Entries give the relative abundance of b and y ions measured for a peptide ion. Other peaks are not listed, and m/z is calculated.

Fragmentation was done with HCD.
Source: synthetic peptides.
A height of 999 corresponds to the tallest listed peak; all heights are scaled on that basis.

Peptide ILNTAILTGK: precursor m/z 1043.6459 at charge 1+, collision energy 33
147.11 40 y1
204.13 180 y2
227.18 150 b2
305.18 340 y3
341.22 180 b3
418.27 549 y4
442.27 160 b4
513.30 999 b5
531.35 310 y5
602.39 180 y6
626.39 350 b6
703.43 90 y7
739.47 70 b7
817.48 110 y8

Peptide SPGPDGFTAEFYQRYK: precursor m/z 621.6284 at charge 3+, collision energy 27
147.11 30 y1
185.09 150 b2
242.11 80 b3
310.18 20 y2
379.20 40 y5++
452.74 90 y6++
466.28 20 y3
517.26 30 y7++
552.78 30 y8++
594.34 80 y4
603.30 90 y9++
658.28 20 b7
676.84 60 y10++
705.35 260 y11++
757.40 140 y5
759.33 20 b8
762.86 270 y12++
777.35 10 b14++
811.39 390 y13++
830.37 30 b9
839.90 999 y14++
858.89 20 b15++
888.42 50 y15++
904.47 90 y6
959.41 60 b10
1033.51 60 y7
1104.55 40 y8
1106.48 20 b11
1205.59 30 y9

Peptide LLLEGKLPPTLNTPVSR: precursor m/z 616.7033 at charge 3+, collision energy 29
175.12 50 y1
227.18 999 b2
229.64 80 y4++
262.15 30 y2
280.16 30 y5++
340.26 110 b3
361.22 30 y3
458.27 539 y4
469.30 60 b4
492.78 40 y9++
531.83 30 b10++
541.30 869 y10++
559.32 210 y5
588.37 10 b11++
597.85 40 y11++
645.40 30 b12++
654.42 80 b6
661.89 30 y12++
673.36 490 y6
690.40 260 y13++
754.93 280 y14++
767.50 170 b7
786.45 160 y7
811.47 739 y15++
837.50 20 b16++
864.56 20 b8
868.01 90 y16++
887.49 90 y8
984.55 190 y9
1062.66 60 b10
1081.60 929 y10
1175.74 20 b11
1194.68 120 y11

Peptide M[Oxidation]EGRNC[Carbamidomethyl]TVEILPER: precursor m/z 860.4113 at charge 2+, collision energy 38
175.12 999 y1
401.21 689 y3
514.30 350 y4
604.25 100 b5
627.38 470 y5
693.86 100 y11++
722.37 859 y12++
756.43 300 y6
786.89 200 y13++
855.49 200 y7
956.54 230 y8
1093.44 150 b9
1230.61 260 y10

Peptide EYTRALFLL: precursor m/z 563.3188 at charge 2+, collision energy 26
132.10 290 y1
245.19 519 y2
293.11 30 b2
367.70 30 b6++
392.25 50 y3
441.23 100 b7++
497.77 40 b8++
621.30 20 b5
734.38 250 b6
833.52 140 y7
881.45 999 b7
994.54 440 b8

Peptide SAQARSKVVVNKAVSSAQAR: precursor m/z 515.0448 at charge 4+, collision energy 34
159.08 280 b2
175.12 200 y1
246.16 60 y2
287.14 40 b3
358.17 30 b4
359.70 10 y7++
365.20 40 b7++
374.21 130 y3
414.74 280 b8++
445.25 190 y4
447.27 100 b13+++
459.26 110 y9++
464.27 90 b9++
480.29 30 b14+++
509.30 20 b15+++
513.81 30 b10++
514.27 60 b5
515.30 539 y15+++
516.28 190 y10++
532.28 559 y5
565.82 200 y11++
570.83 50 b11++
591.01 110 y17+++
601.31 90 b6
615.35 270 y12++
619.32 999 y6
633.70 310 y18+++
634.88 80 b12++
657.38 60 y19+++
664.89 90 y13++
670.39 130 b13++
718.38 549 y7
719.93 20 b14++
729.40 230 b7
789.42 440 y8
828.47 50 b8
917.52 60 y9
927.54 20 b9
1026.61 20 b10
1031.56 70 y10

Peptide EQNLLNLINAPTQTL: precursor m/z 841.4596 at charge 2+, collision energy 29
132.10 110 y1
233.15 210 y2
258.11 80 b2
361.21 90 y3
372.15 150 b3
462.26 40 y4
485.24 210 b4
559.31 999 y5
598.32 140 b5
630.35 300 y6
712.36 100 b6
744.39 150 y7
825.45 230 b7
857.47 70 y8
938.53 90 b8
1052.57 40 b9
1123.61 200 b10
1321.71 180 b12

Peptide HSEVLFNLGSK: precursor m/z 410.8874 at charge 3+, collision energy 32
147.11 70 y1
202.63 10 y4++
225.10 300 b2
234.14 30 y2
291.17 180 y3
354.14 430 b3
404.25 130 y4
453.21 999 b4
518.29 140 y5
566.29 609 b5
665.36 70 y6
713.36 110 b6
827.40 50 b7